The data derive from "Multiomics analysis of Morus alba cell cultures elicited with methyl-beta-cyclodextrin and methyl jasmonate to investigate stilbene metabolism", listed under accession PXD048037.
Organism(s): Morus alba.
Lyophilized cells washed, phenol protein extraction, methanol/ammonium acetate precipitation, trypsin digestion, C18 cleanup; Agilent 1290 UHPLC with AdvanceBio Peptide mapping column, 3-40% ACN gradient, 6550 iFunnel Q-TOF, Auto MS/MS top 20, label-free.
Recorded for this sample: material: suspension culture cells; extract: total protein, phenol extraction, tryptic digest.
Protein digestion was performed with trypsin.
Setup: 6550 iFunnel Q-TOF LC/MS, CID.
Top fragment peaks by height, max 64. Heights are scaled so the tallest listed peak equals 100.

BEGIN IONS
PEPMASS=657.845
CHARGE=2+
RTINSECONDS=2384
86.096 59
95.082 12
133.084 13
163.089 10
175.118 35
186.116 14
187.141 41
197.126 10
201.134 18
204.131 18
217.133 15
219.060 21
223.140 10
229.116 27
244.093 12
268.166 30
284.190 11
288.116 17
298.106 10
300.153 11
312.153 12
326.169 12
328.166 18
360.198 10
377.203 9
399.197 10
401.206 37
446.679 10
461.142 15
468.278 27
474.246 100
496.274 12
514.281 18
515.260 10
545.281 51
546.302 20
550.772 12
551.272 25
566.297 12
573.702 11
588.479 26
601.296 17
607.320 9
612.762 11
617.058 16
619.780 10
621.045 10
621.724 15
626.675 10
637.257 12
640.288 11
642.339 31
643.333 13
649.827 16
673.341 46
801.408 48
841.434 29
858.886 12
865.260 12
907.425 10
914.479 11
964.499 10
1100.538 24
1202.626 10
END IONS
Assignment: ITADLQQAPAMR
Certainty: 0.99
Chemical formula: C55H95N17O18S; Calculated monoisotopic mass: 1313.6762 Da; Matched intensity: 54%; Protein: Protein FLX-like 1 (L484_017501, W9R1J6); Protein positions: 167-178; Order taken from the database: P9-M11
Fragment annotation:
- y4, 474.246
- imm(L/I), 86.096
- y5, 545.281
- y7, 801.408
- y6, 673.341
- a2, 187.141
- b4, 401.206
- y1, 175.118
- b6, 642.339
- b3-H2O, 268.166
- b8, 841.434
- internal DL, 229.116
- y10, 1100.538
- b5, 514.281
- y11^2, 601.296
- internal TAD, 288.116
- y10^2, 550.772
- b5-H2O, 496.274
- internal ADL, 300.153
- y8, 914.479
- b2-H2O, 197.126
- y9^2, 515.260